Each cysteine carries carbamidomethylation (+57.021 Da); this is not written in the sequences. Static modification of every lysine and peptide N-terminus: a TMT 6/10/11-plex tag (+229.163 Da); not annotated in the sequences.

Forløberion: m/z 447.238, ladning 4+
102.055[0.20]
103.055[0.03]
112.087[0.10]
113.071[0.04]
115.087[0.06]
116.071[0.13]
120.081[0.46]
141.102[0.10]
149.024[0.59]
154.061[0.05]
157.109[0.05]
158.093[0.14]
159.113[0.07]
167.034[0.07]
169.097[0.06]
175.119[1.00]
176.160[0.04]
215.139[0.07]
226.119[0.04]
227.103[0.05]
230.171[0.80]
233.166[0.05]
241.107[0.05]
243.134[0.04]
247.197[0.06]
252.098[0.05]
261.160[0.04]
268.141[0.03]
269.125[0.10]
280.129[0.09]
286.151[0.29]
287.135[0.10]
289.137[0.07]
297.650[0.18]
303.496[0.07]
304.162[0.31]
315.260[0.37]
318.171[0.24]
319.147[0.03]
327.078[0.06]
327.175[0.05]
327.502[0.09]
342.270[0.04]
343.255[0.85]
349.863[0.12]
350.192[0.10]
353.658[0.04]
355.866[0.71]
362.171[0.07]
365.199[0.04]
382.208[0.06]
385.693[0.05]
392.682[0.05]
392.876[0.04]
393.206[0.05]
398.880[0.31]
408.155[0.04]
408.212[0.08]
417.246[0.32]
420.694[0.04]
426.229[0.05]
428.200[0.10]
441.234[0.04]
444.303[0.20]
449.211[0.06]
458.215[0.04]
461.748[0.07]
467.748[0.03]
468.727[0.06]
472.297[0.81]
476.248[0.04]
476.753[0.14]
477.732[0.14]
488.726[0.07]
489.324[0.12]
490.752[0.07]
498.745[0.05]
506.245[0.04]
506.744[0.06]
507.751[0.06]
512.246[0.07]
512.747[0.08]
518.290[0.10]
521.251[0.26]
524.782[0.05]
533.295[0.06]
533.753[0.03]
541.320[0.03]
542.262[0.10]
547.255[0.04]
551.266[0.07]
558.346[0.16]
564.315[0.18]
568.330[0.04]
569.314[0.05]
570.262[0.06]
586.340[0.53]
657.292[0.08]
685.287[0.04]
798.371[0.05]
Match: LENVSVALEFLER with a calcium ion in place of two protons (+37.947 Da) (unlocalised)
Certainty: 90%
From protein: Filamin-C (Flnc, Q8VHX6)
Residues: 98-110
Annotated peaks: y1 (175.12), y2 (304.16), y3 (417.25), y4 (564.32), y7²⁺ (458.22), y8²⁺ (507.75), y9²⁺ (551.27), b1 (343.26), b2 (472.30), b3 (586.34), y1-H2O (157.11), y1-NH3 (158.09), y2-H2O (286.15), y2-NH3 (287.14), y7-H2O²⁺ (449.21), y8-H2O²⁺ (498.75), y9-H2O²⁺ (542.26), b3-H2O (568.33), b3-NH3 (569.31), a1 (315.26), a2 (444.30), a3 (558.35), internal LE-CO (215.14), internal FL-CO (233.17), internal LE (243.13), internal FL (261.16), imm(E) (102.06), imm(R-NH3) (112.09), imm(F) (120.08), whole tag (230.17)

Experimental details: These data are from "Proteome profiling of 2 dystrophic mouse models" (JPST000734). This one is from Mus musculus. Recorded for this sample: strain: C57BL/6 background; material: tibialis anterior muscle; health: mixed: healthy and Duchenne muscular dystrophy models; time: 80 weeks of age; multiplexed genotypes: wild type, mdx, mdx52 (3 mice each); fraction: IEF fraction 32. The digest was prepared with trypsin. How were the spectra acquired? On Q Exactive, using HCD.